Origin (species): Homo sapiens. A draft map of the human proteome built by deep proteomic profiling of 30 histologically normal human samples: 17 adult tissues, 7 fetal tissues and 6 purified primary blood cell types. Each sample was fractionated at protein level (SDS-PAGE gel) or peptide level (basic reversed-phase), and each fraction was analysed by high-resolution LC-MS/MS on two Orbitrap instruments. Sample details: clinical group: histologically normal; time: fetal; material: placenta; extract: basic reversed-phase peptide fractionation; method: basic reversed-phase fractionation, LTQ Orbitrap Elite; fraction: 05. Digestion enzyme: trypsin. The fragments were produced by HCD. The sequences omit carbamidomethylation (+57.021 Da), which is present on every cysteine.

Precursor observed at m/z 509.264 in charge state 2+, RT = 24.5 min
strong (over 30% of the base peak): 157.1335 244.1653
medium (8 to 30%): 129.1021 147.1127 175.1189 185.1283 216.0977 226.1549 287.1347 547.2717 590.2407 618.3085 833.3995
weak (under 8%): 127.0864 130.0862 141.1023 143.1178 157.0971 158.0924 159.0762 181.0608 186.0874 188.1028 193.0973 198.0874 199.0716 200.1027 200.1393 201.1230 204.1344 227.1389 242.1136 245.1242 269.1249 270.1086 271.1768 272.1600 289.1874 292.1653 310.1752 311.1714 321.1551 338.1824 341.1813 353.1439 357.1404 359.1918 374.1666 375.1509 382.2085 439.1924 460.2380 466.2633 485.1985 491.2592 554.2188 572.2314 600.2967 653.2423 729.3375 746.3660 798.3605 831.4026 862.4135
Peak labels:
ion	m/z
y1-H2O	129.1021
y1-NH3	130.0862
y1	147.1127
a2	157.1335
int(AS)	159.0762
b2	185.1283
int(SQ-CO)	188.1028
int(SQ-H2O)	198.0874
int(QA)	200.1027
int(LS)	201.1230
int(SQ)	216.0977
y2-H2O	226.1549
y2-NH3	227.1389
y2	244.1653
int(SQA-H2O)	269.1249
b3	272.1600
int(SQA)	287.1347
y3-H2O	341.1813
y3	359.1918
int(SQAS)	374.1666
int(ASTD)	375.1509
b4-H2O	382.2085
y4	460.2380
y5	547.2717
y6-H2O	600.2967
y6	618.3085
y7-NH3	729.3375
y7	746.3660
y8	833.3995
Peptide call: ALSQASTDPK
Confidence in the match: 99%
Chemical formula: C42H72N12O17; Calculated mass: 1016.5138 Da; Matched intensity: 78%; Backbone bonds with an ion: 8 of 9; Protein match: Tachykinin-3 (TAC3, Q9UHF0); Species: Homo sapiens; Neutral mass: 1016.513 Da